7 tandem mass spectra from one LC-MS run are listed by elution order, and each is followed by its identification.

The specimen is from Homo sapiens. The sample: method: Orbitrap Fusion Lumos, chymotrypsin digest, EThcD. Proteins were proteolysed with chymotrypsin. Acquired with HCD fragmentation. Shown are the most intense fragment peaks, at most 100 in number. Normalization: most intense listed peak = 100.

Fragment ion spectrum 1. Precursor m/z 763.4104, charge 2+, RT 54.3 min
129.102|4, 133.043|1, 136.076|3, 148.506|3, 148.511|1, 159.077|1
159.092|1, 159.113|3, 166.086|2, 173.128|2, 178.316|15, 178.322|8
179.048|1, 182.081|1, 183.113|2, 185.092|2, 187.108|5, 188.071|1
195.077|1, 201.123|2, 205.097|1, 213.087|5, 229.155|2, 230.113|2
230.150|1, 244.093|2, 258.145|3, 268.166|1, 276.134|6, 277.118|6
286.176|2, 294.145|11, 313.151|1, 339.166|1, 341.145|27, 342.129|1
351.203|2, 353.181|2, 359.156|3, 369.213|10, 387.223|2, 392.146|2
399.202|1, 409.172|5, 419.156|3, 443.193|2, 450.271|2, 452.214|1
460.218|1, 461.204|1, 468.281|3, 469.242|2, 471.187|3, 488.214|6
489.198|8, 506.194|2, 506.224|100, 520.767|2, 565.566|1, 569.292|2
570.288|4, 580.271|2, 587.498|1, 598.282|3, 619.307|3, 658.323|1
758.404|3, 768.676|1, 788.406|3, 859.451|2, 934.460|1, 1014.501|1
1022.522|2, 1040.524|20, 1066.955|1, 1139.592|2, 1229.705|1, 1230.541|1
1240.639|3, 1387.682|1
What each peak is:
- y10, 1040.52
- b4-H2O, 369.21
- b2, 187.11
- b5-H2O, 468.28
- y12, 1240.64
- immonium Y, 136.08
- a2, 159.11
- b4, 387.22
- y11, 1139.59
- y10++, 520.77
- y10-H2O, 1022.52
- b3, 286.18
- y5, 569.29
- b3-H2O, 268.17
- y1, 182.08
Best match: SVVTVPSSSLGTKTY (strong)
Modified residues: none
Formula: C67H112N16O24
Calculated mass: 1524.8035 Da
Explained intensity: 17%
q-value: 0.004
Taxon: Homo sapiens
Termini: one end was not made by the enzyme
Order taken from the database: S1-V2, P6-L10, G11-T14

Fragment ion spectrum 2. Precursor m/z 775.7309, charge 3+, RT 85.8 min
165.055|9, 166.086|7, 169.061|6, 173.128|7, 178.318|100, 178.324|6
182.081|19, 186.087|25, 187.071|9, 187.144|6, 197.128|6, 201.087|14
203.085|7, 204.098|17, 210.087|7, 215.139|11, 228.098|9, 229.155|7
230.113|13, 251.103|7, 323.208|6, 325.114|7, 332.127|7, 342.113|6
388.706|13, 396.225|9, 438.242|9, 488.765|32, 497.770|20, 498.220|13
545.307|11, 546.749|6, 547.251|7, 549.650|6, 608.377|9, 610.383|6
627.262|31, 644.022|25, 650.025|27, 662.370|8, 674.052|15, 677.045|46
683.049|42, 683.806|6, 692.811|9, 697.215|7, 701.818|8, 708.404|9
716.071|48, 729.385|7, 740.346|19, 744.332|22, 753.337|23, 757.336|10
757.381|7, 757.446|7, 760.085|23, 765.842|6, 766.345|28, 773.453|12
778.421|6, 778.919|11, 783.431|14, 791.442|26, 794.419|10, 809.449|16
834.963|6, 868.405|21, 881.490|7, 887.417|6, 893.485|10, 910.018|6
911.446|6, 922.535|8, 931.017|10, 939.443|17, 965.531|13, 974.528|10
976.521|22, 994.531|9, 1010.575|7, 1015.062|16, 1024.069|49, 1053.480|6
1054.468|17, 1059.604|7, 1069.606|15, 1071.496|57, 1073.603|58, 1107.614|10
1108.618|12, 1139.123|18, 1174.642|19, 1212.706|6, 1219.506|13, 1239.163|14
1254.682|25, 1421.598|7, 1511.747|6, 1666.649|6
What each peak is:
- y10, 1071.50
- b10-H2O++, 488.77
- internal PPSSEE, 627.26
- b12, 1254.68
- b2, 186.09
- b10-H2O, 976.52
- b10++, 497.77
- y2, 204.10
- y10-NH3, 1054.47
- b8-H2O++, 388.71
- internal PPSSE, 498.22
- b11 iso1, 1108.62
- b11-H2O++, 545.31
- b9, 893.49
- b8, 794.42
- b11, 1107.61
- b9-H2O++, 438.24
- b10, 994.53
- y2-NH3, 187.07
- b2-NH3, 169.06
- y10-H2O, 1053.48
Best match: GQPKANPTVTLFPPSSEELQAN (strong)
Modified residues: none
Formula: C102H161N27O35
Calculated mass: 2324.1648 Da
Explained intensity: 24%
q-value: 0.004
Termini: one end was not made by the enzyme
Order taken from the database: G1-Q2, P3-T8, P13-Q20, A21-N22

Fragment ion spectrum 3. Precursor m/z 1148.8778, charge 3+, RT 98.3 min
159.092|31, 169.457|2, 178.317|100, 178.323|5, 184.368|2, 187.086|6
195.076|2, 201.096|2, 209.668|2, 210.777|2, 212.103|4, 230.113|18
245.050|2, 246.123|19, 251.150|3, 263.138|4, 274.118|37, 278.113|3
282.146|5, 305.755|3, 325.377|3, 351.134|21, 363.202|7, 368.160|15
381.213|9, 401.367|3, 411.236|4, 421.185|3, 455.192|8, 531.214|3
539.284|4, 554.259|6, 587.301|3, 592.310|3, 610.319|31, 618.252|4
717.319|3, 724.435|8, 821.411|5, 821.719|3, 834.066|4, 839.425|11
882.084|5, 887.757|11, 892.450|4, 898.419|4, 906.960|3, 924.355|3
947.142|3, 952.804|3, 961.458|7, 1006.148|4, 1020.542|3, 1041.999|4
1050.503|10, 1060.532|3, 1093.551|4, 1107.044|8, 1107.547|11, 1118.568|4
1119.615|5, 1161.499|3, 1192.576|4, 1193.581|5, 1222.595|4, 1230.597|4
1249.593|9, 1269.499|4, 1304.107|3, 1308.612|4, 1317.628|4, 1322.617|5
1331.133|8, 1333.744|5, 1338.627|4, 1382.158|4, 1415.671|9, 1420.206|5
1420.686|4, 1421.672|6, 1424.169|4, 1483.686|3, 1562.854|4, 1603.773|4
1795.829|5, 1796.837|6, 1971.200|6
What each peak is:
- immonium W, 159.09
- b6, 610.32
- b2, 230.11
- y2, 368.16
- b9, 839.43
- internal PPSV, 381.21
- y3, 455.19
- y4, 554.26
- b9-H2O, 821.41
- internal PPS, 282.15
- y25++, 1338.63
- internal PGQK, 411.24
- internal PPSVSA, 539.28
- b16, 1562.85
- b2-H2O, 212.10
- b6-H2O, 592.31
- y5, 717.32
Best match: TQPPSVSAAPGQKVTISC(+57.02)SGSSSNIGNNYVSWY via the M+1 peak (strong)
Modified residues: carbamidomethylation on C18
Formula: C148H227N41O52S
Calculated mass: 3442.6099 Da
Explained intensity: 26%
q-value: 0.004
Taxon: Homo sapiens
Order taken from the database: T1-Q2, P3-V6, S7-A8, P10-I16, S17-N28, W32-Y33

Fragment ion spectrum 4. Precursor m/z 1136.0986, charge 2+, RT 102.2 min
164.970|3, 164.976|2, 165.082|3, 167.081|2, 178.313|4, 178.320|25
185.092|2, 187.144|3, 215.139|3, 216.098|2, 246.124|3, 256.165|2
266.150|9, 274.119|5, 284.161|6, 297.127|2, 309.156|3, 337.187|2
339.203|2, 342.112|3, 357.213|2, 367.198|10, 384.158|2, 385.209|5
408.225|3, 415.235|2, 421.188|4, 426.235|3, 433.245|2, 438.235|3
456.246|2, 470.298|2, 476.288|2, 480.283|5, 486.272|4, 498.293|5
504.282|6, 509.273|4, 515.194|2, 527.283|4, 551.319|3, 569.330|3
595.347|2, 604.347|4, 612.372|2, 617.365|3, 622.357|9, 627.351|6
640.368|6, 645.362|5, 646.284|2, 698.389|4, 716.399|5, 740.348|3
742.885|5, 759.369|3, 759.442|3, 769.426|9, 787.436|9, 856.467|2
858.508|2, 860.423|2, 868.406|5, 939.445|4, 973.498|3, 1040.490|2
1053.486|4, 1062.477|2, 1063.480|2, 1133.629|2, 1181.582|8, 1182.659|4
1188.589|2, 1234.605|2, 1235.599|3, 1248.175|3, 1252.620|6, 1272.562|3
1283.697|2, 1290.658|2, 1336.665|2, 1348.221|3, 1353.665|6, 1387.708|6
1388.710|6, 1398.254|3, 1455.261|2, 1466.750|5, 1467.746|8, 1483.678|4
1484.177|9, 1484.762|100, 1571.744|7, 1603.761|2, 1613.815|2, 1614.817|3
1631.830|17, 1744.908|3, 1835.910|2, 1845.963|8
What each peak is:
- y14, 1484.76
- y15, 1631.83
- b8, 787.44
- b8-H2O, 769.43
- b7-H2O, 622.36
- internal PSV-H2O, 266.15
- y14-NH3, 1467.75
- y17, 1845.96
- y13 iso1, 1388.71
- y13, 1387.71
- b7, 640.37
- internal PSV, 284.16
- internal PSVT, 385.21
- internal PSVTL, 498.29
- internal PSVTLF, 645.36
- y14++, 742.89
- y14-H2O, 1466.75
- b6-H2O, 509.27
- b6, 527.28
- b5-H2O, 408.23
- y15-NH3, 1614.82
- b5, 426.24
- y6, 617.37
- y16, 1744.91
- a8, 759.44
- y2-H2O, 215.14
- b4-H2O, 309.16
- internal PS, 185.09
- y15-H2O, 1613.82
- y8, 858.51
- a7, 612.37
- y12, 1290.66
- internal PS-H2O, 167.08
Best match: AAPSVTLFPPSSEELQANKATL (strong)
Modified residues: none
Formula: C101H163N25O34
Calculated mass: 2270.1794 Da
Explained intensity: 52%
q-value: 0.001
Termini: one end was not made by the enzyme
Order taken from the database: A1-V5, S11-E14, L15-Q16, A17-L22

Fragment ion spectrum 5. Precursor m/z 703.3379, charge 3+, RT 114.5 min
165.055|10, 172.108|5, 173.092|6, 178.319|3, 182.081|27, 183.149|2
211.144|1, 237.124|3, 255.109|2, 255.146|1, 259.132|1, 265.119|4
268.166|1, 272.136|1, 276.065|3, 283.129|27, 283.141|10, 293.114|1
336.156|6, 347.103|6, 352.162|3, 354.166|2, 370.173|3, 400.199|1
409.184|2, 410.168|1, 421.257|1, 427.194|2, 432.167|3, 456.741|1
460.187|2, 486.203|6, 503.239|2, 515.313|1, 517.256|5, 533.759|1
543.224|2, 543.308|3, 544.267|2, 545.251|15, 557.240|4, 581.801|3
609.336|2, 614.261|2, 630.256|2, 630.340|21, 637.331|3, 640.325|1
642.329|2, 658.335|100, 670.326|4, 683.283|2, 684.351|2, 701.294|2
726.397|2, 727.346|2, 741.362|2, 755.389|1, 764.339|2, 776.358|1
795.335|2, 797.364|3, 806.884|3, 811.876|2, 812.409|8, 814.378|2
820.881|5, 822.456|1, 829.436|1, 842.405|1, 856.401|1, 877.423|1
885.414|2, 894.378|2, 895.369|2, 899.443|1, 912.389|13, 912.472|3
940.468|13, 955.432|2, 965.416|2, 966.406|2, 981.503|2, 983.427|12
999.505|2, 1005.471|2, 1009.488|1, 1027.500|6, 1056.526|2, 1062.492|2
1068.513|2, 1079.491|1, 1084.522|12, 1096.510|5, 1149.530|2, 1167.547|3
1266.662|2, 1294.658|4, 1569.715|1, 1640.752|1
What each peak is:
- b5, 658.34
- y2, 283.13
- y1, 182.08
- a5, 630.34
- b4, 545.25
- b8, 940.47
- b10, 1084.52
- internal PGQ, 283.14
- b7, 812.41
- b9, 1027.50
- internal C(+57.02)DA, 347.10
- internal AT, 173.09
- internal PLC(+57.02)D, 486.20
- y3-H2O, 336.16
- b15++, 820.88
- a4, 517.26
- internal PLC(+57.02)DA, 557.24
- y2-H2O, 265.12
- b12, 1294.66
- internal PLC(+57.02)DAL, 670.33
- internal PGQS, 370.17
- y11, 1167.55
- a8, 912.47
- internal RC(+57.02)LL, 543.31
- internal C(+57.02)D, 276.07
- b3, 432.17
- a9, 999.51
- a10, 1056.53
- internal LC(+57.02)DA, 460.19
- y9-H2O, 1005.47
- internal LP-CO, 183.15
- y7-H2O, 795.34
- b2-NH3, 255.11
- a12, 1266.66
- b15-H2O++, 811.88
- y3, 354.17
- y11-H2O, 1149.53
- internal PGQSG, 427.19
- y10-H2O, 1062.49
- b15, 1640.75
- b2, 272.14
- b10-H2O++, 533.76
- b16++, 877.42
- b14, 1569.72
- b9-H2O, 1009.49
- internal LP, 211.14
- b6, 755.39
- b14-H2O++, 776.36
- b5-H2O, 640.33
- internal LPG, 268.17
Best match: DRC(+57.02)LLPGQSGPLC(+57.02)DALATY via the M+1 peak (very strong)
Modified residues: carbamidomethylation on C3 and carbamidomethylation on C13
Formula: C89H143N25O30S2
Calculated mass: 2105.9874 Da
Explained intensity: 73%
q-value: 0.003
Taxon: Homo sapiens
Order taken from the database: D1-R2, P11-L12, C13-D14

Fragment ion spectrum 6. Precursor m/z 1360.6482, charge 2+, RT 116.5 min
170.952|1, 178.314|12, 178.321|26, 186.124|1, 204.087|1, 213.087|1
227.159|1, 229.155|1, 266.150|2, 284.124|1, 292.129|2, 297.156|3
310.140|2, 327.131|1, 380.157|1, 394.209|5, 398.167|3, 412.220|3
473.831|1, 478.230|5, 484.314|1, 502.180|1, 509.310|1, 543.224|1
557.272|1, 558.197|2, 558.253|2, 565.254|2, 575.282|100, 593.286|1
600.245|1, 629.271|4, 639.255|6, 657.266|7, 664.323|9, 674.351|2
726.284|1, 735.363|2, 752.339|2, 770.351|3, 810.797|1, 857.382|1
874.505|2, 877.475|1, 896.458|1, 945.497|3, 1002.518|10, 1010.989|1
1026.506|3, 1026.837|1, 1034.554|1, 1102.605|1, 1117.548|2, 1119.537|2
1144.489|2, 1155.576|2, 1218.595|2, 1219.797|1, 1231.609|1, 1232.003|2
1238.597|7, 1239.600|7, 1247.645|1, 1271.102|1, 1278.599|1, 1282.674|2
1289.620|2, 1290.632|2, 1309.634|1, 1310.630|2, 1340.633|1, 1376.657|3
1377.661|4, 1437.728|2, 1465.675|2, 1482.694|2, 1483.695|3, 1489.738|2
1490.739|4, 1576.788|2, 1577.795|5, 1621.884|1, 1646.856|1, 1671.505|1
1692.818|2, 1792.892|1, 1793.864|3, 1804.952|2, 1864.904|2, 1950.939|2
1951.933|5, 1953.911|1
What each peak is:
- y5, 575.28
- internal PC(+57.02)HGLV, 664.32
- y11 iso1, 1239.60
- y11, 1238.60
- b7, 657.27
- b7-H2O, 639.26
- internal PPAQ, 394.21
- y4, 478.23
- a7, 629.27
- b8, 770.35
- b16 iso1, 1483.70
- internal PAQ, 297.16
- y6, 674.35
- y15, 1576.79
- b16, 1482.69
- internal PC(+57.02)HGL, 565.25
- y2-H2O, 292.13
- y19, 1950.94
- b12, 1144.49
- internal PPA, 266.15
- b8-H2O, 752.34
- b6, 558.20
- y2, 310.14
- y5-NH3, 558.25
- y12, 1309.63
- internal PD, 213.09
- internal PDA, 284.12
- b9, 857.38
- internal PDAC(+57.02)GV, 600.25
Best match: GPDAC(+57.02)GVISATDGPLAPC(+57.02)HGLVPPAQY (strong)
Modified residues: carbamidomethylation on C5 and carbamidomethylation on C18
Formula: C118H182N32O38S2
Calculated mass: 2719.2734 Da
Explained intensity: 55%
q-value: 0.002
Taxon: Homo sapiens
Termini: one end was not made by the enzyme
Order taken from the database: G1-G6, A10-D12, G13-L15, P17-L21, P24-A25, Q26-Y27

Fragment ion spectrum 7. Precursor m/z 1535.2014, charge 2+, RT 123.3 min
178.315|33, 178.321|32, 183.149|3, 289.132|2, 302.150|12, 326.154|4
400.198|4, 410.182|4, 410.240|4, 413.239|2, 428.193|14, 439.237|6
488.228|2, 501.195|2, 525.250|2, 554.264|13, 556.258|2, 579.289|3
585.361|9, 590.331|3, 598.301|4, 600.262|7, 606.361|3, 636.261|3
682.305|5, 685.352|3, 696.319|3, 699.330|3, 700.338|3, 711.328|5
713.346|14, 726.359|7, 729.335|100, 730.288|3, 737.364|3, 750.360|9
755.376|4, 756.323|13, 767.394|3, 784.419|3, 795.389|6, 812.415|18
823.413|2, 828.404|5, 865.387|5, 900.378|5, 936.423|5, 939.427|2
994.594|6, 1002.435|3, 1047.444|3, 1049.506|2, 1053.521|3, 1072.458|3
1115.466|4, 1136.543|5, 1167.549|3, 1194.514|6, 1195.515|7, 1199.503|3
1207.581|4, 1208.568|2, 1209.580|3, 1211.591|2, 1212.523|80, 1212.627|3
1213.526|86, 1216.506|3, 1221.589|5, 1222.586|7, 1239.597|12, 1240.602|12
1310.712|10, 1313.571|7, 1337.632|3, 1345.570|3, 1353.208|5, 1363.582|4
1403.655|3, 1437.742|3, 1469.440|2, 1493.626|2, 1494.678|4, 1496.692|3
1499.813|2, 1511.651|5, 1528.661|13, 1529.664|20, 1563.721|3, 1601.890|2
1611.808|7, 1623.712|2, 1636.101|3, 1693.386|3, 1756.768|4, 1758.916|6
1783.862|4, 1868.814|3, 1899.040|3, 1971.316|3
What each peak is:
- y6, 750.36
- y8, 936.42
- y7, 865.39
- y10, 1136.54
- y14, 1494.68
- y11, 1207.58
- b7-H2O, 579.29
- b12-NH3, 1167.55
- b27++, 1403.66
- y28-H2O++, 1496.69
- y5, 590.33
- b10-NH3, 939.43
- b9-H2O, 823.41
- y9, 1049.51
Best match: GQGSGPIMLDEVQC(+57.02)TGTEASLADC(+57.02)KSLGW via the M+2 peak (strong)
Modified residues: carbamidomethylation on C14 and carbamidomethylation on C24
Formula: C127H203N35O47S3
Calculated mass: 3066.3733 Da
Explained intensity: 6%
Taxon: Homo sapiens
Order taken from the database: G1-T15, G16-E18, K25-L27, G28-W29